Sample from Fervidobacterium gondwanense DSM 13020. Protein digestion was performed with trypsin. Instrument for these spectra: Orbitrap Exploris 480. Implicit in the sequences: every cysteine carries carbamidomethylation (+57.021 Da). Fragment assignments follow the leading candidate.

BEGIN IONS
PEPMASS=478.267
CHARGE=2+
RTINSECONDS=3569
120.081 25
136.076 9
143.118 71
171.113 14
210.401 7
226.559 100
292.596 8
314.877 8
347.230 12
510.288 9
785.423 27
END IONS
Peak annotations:
| m/z | ion |
|---|---|
| 120.081 | immonium F |
| 136.076 | immonium Y |
| 143.118 | a2 |
| 171.113 | b2 |
| 347.230 | y3 |
| 510.288 | y4 |
| 785.423 | y7 |
Putative peptide: GLGAFYSIK, probability 90%
Explained intensity: 58%
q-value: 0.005
Protein match: Enolase (eno, A0A1M7RZQ5)
Species: Fervidobacterium gondwanense
Precursor neutral mass: 954.519 Da